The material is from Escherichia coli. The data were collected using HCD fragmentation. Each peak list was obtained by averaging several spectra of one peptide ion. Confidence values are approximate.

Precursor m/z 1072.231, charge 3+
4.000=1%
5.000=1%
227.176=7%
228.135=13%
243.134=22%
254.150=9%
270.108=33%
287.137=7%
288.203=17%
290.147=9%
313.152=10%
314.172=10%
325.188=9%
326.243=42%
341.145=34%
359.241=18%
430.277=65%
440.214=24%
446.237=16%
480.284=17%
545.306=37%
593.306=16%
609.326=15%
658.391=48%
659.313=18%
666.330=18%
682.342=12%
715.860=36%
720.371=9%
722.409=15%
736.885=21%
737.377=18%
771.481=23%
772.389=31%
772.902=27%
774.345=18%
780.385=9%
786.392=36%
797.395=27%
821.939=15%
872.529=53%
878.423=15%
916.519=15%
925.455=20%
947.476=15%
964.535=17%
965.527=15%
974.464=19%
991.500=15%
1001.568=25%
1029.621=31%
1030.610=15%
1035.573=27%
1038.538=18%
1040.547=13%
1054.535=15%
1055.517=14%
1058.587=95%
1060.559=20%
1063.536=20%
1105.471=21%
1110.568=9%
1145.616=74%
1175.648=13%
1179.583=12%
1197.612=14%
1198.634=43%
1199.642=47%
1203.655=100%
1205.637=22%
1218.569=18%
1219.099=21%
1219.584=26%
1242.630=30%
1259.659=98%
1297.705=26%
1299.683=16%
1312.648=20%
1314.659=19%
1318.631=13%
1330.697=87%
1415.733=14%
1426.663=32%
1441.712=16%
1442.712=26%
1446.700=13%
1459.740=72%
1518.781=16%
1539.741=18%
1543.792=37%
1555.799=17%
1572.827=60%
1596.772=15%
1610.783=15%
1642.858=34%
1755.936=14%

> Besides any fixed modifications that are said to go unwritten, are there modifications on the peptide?
Yes. To be listed: propionamide on C10.

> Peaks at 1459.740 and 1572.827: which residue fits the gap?
The residue mass of leucine or isoleucine (L/I) is 113.084, which matches the gap of 113.087.

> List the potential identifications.
IVILPHQDLC(pam)PDGAVLEANSGETILDAALR, 0.99

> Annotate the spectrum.
227.176 int(IL); 228.135 int(GAV); 243.134 int(LE); 270.108 int(PDG); 288.203 y2; 314.172 int(LEA); 326.243 b3; 341.145 int(PDGA); 359.241 y3; 430.277 y4; 440.214 int(PDGAV); 545.306 y5; 658.391 y6; 736.885 b13++; 737.377 b13++ 13C; 771.481 y7; 772.389 b14++; 772.902 b14++ 13C; 821.939 b15++; 872.529 y8; 916.519 b8; 1001.568 y9; 1029.621 b9; 1030.610 b9 13C; 1058.587 y10; 1145.616 y11; 1175.648 a10; 1203.655 b10; 1242.630 y12-NH3; 1259.659 y12; 1330.697 y13; 1415.733 b12; 1441.712 y14-H2O; 1442.712 y14-NH3; 1459.740 y14; 1543.792 b14; 1555.799 y15-NH3; 1572.827 y15; 1642.858 b15; 1755.936 b16

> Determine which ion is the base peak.
The peak at m/z 1203.655 comes from b10, that is, the first 10 residues (IVILPHQDLC), charge 1+.

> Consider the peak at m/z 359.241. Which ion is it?
m/z 359.241, ion y3, the last 3 residues (ALR), charge 1+.

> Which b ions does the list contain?
b3, b8, b9, b10, b12, b13, b14, b15 and b16.